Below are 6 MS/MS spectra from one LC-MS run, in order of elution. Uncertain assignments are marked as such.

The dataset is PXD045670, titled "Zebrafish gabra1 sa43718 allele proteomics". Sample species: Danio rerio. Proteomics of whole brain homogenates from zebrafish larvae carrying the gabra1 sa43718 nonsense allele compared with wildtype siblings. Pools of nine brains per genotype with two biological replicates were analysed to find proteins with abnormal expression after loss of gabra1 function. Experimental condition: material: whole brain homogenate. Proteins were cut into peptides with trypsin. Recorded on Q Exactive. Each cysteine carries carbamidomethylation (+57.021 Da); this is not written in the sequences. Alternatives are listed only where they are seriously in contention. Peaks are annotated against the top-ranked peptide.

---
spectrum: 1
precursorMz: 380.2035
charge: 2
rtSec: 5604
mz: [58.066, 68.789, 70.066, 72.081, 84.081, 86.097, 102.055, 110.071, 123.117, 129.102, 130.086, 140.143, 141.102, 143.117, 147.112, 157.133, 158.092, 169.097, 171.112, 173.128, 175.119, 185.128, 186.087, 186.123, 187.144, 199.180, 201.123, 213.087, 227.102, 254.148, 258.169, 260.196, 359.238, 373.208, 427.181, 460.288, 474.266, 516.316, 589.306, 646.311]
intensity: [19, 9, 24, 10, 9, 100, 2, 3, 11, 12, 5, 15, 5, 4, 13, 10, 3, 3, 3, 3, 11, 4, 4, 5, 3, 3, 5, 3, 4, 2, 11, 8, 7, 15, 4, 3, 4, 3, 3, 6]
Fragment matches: 175.119 [y1 +R], 359.238 [y3 +LA], 474.266 [y4 +D], 646.311 [y6 +GD], 171.112 [b2 +LG], 158.092 [y1-17], 143.117 [a2], 86.097 [immonium L/I]
Top candidate: LGDDLAR
Chance of being right: 75%
Competing matches: n/a

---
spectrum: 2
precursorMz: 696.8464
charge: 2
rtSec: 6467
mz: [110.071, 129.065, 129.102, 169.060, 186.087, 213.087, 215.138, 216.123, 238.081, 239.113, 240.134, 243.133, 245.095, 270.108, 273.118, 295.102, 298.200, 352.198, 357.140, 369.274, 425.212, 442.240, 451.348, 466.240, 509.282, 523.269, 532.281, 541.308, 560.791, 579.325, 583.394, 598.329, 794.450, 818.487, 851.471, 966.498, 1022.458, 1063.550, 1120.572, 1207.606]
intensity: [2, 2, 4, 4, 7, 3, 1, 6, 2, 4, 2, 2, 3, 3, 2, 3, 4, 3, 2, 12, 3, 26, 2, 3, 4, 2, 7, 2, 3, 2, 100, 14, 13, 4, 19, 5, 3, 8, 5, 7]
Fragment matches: 425.212 [y8^2], 1120.572 [y11 +SIA], 560.791 [y11^2], 1207.606 [y12 +S], 186.087 [b2 +QG], 273.118 [b3 +S], 169.060 [b2-17]
Top candidate: QGSSIAGSESARSR
Chance of being right: 60%
Competing matches: n/a

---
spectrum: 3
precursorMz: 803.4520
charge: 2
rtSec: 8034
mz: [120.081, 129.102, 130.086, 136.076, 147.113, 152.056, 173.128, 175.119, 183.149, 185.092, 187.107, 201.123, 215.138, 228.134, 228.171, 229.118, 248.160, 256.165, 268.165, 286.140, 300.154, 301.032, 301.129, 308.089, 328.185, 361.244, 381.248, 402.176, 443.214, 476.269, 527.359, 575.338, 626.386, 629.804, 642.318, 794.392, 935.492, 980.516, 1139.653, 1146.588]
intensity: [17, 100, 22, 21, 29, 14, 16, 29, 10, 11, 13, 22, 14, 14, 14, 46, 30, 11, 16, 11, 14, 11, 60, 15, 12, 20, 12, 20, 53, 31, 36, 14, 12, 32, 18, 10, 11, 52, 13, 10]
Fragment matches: 175.119 [y1 +R], 980.516 [y8], 228.171 [b2 +KV], 626.386 [b6], 136.076 [immonium Y]
Top candidate: KVLPTSYSAVEKQR
Chance of being right: 40%
Competing matches: n/a

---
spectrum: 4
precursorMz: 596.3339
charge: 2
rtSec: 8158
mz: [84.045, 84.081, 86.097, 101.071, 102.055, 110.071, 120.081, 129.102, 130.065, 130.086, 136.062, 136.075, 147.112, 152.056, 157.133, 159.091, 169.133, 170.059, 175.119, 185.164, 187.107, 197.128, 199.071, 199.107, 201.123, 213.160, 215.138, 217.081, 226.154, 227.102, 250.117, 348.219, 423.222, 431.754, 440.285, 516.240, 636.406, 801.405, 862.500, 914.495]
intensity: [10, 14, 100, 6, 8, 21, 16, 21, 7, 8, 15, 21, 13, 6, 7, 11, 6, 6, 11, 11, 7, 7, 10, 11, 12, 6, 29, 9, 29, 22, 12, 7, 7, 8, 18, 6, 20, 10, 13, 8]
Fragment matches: 147.112 [y1 +K], 862.500 [y8], 431.754 [y8^2], 215.138 [b2 +TL], 129.102 [y1-18], 130.086 [y1-17], 197.128 [b2-18], 84.045 [immonium Q-17], 84.081 [immonium K-17], 86.097 [immonium L/I], 101.071 [immonium Q]
Top candidate: TLDSSKAQTLK
Chance of being right: 65%
Competing matches: n/a

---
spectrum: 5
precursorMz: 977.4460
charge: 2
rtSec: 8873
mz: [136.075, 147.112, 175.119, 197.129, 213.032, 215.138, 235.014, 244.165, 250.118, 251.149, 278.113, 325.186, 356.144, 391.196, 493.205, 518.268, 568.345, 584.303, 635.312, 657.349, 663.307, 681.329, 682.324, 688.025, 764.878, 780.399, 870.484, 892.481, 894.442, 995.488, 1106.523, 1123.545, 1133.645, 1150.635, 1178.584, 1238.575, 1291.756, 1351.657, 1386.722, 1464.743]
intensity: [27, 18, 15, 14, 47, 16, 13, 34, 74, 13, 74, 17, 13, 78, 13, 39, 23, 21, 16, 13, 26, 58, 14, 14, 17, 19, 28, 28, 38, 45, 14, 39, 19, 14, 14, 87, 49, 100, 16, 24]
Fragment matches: 175.119 [y1 +R], 518.268 [y4 +NTQ], 681.329 [y5 +Y], 995.488 [y9], 136.075 [immonium Y]
Top candidate: [Gln->pyro-Glu]-QTPSTSGSETIGSGYNTQR
Chance of being right: 60%
Competing matches: n/a
Likely also present: VAPEEHPVLLTEAPLNPK, charge 2, m/z 977.54; its peaks: 147.112 [y1], 244.165 [y2], 568.345 [y5], 663.307 [b6], 1291.756 [y12], 1386.722 [b13]

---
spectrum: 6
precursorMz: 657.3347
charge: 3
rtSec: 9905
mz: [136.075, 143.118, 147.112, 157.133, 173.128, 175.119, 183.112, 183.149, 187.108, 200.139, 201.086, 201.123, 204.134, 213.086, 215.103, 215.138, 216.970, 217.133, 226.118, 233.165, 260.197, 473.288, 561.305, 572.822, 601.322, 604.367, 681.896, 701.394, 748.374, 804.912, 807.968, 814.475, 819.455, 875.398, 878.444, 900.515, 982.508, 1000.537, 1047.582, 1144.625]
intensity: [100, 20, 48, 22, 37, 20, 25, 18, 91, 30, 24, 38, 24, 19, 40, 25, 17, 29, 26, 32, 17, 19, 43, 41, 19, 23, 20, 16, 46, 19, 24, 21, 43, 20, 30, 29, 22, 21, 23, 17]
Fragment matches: 147.112 [y1 +K], 204.134 [y2 +G], 604.367 [y6], 819.455 [y8 +SQ], 982.508 [y9 +Y], 875.398 [b10], 187.108 [y2-17], 136.075 [immonium Y]
Top candidate: SPITM[Oxidation]GGSGALYSQLSSLGK
Chance of being right: 80%
Competing matches: n/a